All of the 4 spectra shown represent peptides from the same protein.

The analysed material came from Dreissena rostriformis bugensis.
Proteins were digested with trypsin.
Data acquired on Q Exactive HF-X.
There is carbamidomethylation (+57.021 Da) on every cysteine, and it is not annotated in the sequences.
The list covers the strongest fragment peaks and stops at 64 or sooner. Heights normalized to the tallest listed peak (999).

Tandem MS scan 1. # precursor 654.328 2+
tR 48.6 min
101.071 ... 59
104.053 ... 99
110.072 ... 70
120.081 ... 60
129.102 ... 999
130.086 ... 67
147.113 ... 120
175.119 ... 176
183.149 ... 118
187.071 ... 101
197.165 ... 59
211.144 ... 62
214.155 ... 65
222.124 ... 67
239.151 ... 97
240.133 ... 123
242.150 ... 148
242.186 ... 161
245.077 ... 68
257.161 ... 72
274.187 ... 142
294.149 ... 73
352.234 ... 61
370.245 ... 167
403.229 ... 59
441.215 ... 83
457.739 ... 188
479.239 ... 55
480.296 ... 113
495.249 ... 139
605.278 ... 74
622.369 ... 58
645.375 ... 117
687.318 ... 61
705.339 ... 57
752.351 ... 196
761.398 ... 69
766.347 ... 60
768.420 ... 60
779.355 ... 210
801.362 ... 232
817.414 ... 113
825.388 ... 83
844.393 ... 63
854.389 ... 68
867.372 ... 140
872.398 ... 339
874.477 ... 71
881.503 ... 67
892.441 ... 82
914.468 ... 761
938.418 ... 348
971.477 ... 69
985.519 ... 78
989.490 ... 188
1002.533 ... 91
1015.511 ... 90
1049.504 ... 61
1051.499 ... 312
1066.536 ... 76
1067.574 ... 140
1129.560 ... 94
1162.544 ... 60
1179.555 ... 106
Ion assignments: y8 = 938.418 | y9 = 1051.499 | y6 = 752.351 | y1 = 175.119 | b3 = 370.245 | y7 = 867.372 | b2-NH3 = 240.133 | y10 = 1179.555 | b2-H2O = 239.151 | y5 = 605.278 | b2 = 257.161 | b3-H2O = 352.234 | immonium F = 120.081 | immonium Q = 101.071
ID: KQIADFAAQCR, probability 99%

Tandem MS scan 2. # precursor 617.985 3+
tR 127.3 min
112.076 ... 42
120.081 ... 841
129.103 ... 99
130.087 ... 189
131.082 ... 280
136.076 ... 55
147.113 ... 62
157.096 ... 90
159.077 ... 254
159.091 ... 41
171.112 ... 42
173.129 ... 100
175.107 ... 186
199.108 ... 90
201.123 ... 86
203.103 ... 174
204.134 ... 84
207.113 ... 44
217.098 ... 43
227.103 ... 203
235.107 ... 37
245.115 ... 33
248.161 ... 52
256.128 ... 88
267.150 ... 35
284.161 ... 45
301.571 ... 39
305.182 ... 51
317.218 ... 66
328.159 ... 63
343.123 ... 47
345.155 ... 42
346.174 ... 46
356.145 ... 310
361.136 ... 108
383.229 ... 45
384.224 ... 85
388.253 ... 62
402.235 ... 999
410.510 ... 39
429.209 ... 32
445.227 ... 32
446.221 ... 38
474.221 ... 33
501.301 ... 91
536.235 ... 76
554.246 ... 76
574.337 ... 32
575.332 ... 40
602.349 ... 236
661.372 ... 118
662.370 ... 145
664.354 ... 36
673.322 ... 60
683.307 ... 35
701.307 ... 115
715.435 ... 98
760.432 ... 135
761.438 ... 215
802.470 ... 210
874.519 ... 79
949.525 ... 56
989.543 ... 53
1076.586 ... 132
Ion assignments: y4 = 402.235 | immonium F = 120.081 | int(PEE) = 356.145 | int(GT-CO) = 131.082 | int(GT) = 159.077 | y6 = 602.349 | y8 = 802.470 | int(PE) = 227.103 | y1-NH3 = 130.087 | a2 = 175.107 | b2 = 203.103 | int(SL-CO) = 173.129 | y1-H2O = 129.103 | y7 = 715.435 | y5 = 501.301 | int(TP) = 199.108 | int(PGT) = 256.128 | int(SL) = 201.123 | y4-H2O = 384.224 | int(PEEPT) = 554.246 | y1 = 147.113 | y9 = 949.525 | y2 = 248.161 | y3 = 305.182 | int(PTF) = 346.174 | int(FS-CO) = 207.113 | int(FS-H2O) = 217.098 | int(TP-CO) = 171.112 | int(FS) = 235.107
ID: TTPEEPTFFSLTVPGTK, probability 99%

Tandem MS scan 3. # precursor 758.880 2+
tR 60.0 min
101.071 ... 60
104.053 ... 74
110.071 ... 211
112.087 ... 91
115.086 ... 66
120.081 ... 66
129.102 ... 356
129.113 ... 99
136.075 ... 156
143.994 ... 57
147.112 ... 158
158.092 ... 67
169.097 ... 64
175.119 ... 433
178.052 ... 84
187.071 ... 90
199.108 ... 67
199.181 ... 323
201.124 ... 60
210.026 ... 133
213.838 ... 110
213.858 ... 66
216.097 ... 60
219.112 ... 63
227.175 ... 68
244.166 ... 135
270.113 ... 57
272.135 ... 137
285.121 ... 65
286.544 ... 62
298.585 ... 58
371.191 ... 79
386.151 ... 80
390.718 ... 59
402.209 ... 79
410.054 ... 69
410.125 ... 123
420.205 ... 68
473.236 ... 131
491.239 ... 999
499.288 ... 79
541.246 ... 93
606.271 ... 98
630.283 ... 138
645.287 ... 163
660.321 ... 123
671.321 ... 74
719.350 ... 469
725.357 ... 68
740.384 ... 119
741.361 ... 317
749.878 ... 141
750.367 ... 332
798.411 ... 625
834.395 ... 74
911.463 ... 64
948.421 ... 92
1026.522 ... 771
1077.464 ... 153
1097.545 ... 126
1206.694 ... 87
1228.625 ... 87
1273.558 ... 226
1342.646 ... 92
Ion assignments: y4 = 491.239 | b9 = 1026.522 | b7 = 798.411 | y6 = 719.350 | y1 = 175.119 | parent-NH3^2 = 750.367 | a2 = 199.181 | y11-NH3 = 1273.558 | y9 = 1077.464 | parent-H2O^2 = 749.878 | y2-NH3 = 272.135 | immonium R = 129.113 | y5 = 606.271 | y8 = 948.421 | b12 = 1342.646 | immonium R-NH3 = 112.087 | int(DA) = 187.071 | immonium M = 104.053 | b2 = 227.175 | y3 = 420.205 | y1-NH3 = 158.092
ID: LIGRENDLDAMNR, probability 99%

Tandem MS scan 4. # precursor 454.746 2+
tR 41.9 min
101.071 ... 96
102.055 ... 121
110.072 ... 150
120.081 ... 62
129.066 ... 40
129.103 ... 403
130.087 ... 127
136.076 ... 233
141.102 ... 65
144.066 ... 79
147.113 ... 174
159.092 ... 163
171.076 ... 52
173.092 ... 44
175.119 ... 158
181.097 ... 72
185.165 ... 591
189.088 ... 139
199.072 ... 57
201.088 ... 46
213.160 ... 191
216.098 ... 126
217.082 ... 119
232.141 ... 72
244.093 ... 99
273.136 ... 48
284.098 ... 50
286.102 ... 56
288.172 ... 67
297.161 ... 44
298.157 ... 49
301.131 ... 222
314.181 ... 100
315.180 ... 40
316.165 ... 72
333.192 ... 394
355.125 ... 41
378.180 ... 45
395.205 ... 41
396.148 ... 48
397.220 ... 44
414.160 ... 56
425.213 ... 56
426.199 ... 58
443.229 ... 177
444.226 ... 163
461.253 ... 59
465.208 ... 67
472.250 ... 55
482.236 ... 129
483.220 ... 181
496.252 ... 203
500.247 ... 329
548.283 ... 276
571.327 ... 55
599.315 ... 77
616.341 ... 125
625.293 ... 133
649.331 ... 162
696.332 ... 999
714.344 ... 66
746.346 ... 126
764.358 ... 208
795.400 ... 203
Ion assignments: y6 = 696.332 | a2 = 185.165 | immonium Y = 136.076 | y4 = 496.252 | y7 = 795.400 | b2 = 213.160 | y1 = 175.119 | y5 = 625.293 | immonium E = 102.055 | y2 = 232.141 | y3-NH3 = 378.180 | y3 = 395.205
ID: IVAETYGR, probability 99%
Likely also present: KANEGVDTSQWK, charge 3, m/z 454.89; its peaks: y1 = 147.113 | b3 = 314.181 | y2 = 333.192 | b4 = 443.229 | y3 = 461.253 | b5 = 500.247 | y4 = 548.283 | b6 = 599.315 | y5 = 649.331 | b7 = 714.344 | y6 = 764.358

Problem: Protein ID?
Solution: Hcy-binding domain-containing protein (DPMN_160246, A0A9D4INK9, Dreissena polymorpha).

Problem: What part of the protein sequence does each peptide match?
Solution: LIGRENDLDAMNR (79-91), TTPEEPTFFSLTVPGTK (243-259), KQIADFAAQCR (275-285), IVAETYGR (305-312).

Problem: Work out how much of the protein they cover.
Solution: Coverage 14% (49/352 residues).